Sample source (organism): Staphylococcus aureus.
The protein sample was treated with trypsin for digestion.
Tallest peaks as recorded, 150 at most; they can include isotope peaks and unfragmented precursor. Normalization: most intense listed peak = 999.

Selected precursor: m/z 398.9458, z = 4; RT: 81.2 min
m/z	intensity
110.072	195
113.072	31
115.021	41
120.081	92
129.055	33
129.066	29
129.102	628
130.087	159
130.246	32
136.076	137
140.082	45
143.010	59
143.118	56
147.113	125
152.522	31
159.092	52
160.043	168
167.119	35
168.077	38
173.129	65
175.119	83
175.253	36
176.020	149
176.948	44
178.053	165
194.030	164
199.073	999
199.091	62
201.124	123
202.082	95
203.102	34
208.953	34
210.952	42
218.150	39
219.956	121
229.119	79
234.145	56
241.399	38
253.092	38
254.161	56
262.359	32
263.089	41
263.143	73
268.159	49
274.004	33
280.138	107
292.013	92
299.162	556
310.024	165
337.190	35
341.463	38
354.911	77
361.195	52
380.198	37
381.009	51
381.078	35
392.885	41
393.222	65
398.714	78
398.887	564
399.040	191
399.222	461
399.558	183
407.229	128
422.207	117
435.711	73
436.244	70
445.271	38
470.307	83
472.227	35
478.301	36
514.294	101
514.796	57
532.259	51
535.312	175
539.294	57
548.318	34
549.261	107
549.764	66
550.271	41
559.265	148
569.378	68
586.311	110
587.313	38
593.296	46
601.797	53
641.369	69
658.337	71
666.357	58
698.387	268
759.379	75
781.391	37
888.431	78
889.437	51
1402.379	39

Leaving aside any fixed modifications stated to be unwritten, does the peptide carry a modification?
Negative.

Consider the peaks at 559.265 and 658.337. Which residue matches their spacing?
The step is 99.072; valine (V) has residue mass 99.068 and matches it.

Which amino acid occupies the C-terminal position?
Lysine [K].

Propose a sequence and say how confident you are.
  MMKSNIETVHGSMK: 0.99

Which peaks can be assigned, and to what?
129.102: y1-H2O | 110.072: imm(H) | 130.087: y1-NH3 | 559.265: y5 | 147.113: y1 | 422.207: y4 | 280.138: y5^2 | 888.431: y8 | 759.379: y7 | 435.711: y8-H2O^2 | 658.337: y6 | 601.797: y11^2 | 889.437: y8 13C | 263.089: b2 | 380.198: y7^2